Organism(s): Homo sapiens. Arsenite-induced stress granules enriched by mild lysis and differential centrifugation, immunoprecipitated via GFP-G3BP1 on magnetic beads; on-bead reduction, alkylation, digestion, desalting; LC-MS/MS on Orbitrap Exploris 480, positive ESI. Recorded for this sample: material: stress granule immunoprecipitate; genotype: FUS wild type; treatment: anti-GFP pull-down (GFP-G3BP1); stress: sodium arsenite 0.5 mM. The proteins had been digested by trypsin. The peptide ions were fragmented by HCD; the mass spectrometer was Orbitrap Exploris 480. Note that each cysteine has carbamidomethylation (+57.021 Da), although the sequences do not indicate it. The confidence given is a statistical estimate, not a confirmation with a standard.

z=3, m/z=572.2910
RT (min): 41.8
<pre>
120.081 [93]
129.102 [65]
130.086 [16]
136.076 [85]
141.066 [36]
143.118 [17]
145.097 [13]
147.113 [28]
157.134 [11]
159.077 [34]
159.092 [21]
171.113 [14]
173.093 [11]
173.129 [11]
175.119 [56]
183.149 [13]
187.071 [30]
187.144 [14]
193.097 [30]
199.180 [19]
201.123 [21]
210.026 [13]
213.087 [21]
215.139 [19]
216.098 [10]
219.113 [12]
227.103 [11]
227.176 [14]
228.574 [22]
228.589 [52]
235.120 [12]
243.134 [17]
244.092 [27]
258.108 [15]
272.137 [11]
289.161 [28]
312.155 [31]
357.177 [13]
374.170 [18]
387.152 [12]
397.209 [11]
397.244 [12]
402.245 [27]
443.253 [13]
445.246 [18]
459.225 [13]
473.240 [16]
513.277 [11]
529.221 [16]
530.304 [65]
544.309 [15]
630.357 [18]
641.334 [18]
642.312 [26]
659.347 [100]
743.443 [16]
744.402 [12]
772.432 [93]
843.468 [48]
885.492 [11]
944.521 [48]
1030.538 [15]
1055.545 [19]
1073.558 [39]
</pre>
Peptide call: ADVGDALETALEQLNR - very strong, 99%
Chemical formula: C71H119N21O28; Calculated monoisotopic mass: 1713.8533 Da; Precursor error: -1.3 ppm; Share of listed intensity explained: 43%; Bond coverage: 11 of 15; Protein match: Chondroitin sulfate glucuronyltransferase (CHPF2, Q9P2E5); Measured neutral mass: 1713.851 Da
Fragment matches: y1 (175.12); y2 (289.16); y3 (402.25); y4 (530.30); y5 (659.35); y6 (772.43); y7 (843.47); y8 (944.52); y9 (1073.56); b2 (187.07); b6 (529.22); b7 (642.31); y2-NH3 (272.14); y4-NH3 (513.28); y5-H2O (641.33); y9-H2O (1055.55); a2 (159.08); GDA internal (244.09); GDAL internal (357.18); DVGD internal (387.15)